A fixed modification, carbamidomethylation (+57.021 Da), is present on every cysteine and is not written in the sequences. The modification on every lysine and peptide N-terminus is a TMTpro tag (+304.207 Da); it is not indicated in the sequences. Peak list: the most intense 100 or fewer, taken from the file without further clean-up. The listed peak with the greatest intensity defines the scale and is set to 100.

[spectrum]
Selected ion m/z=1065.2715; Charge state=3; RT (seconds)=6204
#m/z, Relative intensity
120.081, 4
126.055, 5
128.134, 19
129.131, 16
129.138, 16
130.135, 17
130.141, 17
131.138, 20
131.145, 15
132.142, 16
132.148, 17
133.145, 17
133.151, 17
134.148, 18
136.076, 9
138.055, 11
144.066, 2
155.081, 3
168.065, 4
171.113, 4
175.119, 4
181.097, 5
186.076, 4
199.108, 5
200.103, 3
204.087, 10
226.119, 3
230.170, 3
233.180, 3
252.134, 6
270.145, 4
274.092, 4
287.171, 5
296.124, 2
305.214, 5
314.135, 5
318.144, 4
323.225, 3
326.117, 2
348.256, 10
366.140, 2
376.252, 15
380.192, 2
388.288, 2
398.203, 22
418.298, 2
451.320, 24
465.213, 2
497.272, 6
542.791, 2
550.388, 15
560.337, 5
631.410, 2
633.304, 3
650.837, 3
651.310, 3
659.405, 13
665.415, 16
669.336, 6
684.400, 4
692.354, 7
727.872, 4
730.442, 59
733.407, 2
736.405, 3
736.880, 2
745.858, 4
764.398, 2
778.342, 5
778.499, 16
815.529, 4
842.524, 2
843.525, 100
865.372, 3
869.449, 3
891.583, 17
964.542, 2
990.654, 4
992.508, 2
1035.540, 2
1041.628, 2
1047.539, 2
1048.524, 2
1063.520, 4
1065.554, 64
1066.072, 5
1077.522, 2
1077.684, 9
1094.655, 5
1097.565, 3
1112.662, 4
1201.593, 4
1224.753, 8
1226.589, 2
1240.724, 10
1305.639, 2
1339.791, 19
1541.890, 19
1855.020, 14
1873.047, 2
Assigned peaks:
120.081 F immonium
128.134 tag reporter
129.131 tag reporter
129.138 tag reporter
130.135 tag reporter
130.141 tag reporter
131.138 tag reporter
131.145 tag reporter
132.142 tag reporter
132.148 tag reporter
133.145 tag reporter
133.151 tag reporter
134.148 tag reporter
136.076 Y immonium
155.081 internal-PG
171.113 internal-VA
181.097 internal-PT-18
199.108 internal-PT
200.103 internal-AQ
252.134 internal-PTA-18
270.145 internal-PTA
296.124 internal-PTD-18
305.214 cleaved tag
314.135 internal-PTD
318.144 internal-PGY
348.256 a(1)
376.252 b(1)
398.203 internal-PTAQ
451.320 y(1)
465.213 internal-PGYF
497.272 internal-PTAQV
550.388 y(2)
560.337 b(3)
631.410 a(4)
651.310 internal-PGYFSV
659.405 b(4)
665.415 y(3)
730.442 b(5)
778.499 y(4)
815.529 a(6)
843.525 b(6)
891.583 y(5)
990.654 y(6)
1041.628 b(8)
1077.684 y(7)
1094.655 b(9)-18
1112.662 b(9)
1224.753 y(8)
1240.724 b(10)
1339.791 b(11)
1541.890 y(11)
1855.020 y(14)
Candidate peptides: {"APSVALPTAQVPTDPGYFSVLLDVK": 0.99}
Mods: only the fixed ones
Share of listed intensity explained: 75%
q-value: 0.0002
Order taken from the database: P2-S3, P7-T8, P12-D14, P15-Y17
Likely interfering peptide: EADLSDQYEAACESACSEAESTAAEALDLSLPSYFR (4+), giving y(1) 175.119, y(5) 669.336, b(4) 733.407, y(7) 869.449, b(7) 1063.520, y(9) 1097.565, b(8) 1226.589

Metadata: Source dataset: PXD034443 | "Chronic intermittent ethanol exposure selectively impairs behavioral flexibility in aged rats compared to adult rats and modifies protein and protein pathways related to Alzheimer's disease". Species: Rattus norvegicus. The proteins had been digested by trypsin. Which instrument? Q Exactive HF.